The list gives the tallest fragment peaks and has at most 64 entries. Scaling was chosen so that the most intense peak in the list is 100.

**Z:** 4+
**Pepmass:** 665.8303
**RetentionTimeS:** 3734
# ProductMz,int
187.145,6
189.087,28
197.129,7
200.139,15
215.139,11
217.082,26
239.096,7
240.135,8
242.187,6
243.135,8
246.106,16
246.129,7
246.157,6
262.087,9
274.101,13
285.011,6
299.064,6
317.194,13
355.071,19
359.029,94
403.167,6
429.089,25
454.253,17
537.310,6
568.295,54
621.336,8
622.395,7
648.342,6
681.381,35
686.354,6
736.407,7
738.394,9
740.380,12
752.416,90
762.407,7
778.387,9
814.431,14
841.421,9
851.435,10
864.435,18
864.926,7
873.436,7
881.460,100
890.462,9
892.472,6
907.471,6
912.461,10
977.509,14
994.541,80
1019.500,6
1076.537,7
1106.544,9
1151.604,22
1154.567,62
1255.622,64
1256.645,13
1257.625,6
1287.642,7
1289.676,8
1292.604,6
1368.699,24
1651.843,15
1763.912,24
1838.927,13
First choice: no peptide assigned

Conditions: The specimen is from Candida albicans. Sample conditions: strain: T0; genotype: wild type; material: cells; medium: YPD; time: exponential phase (OD 1.0-1.5). The digest was prepared with trypsin. Acquisition was done on Q Exactive.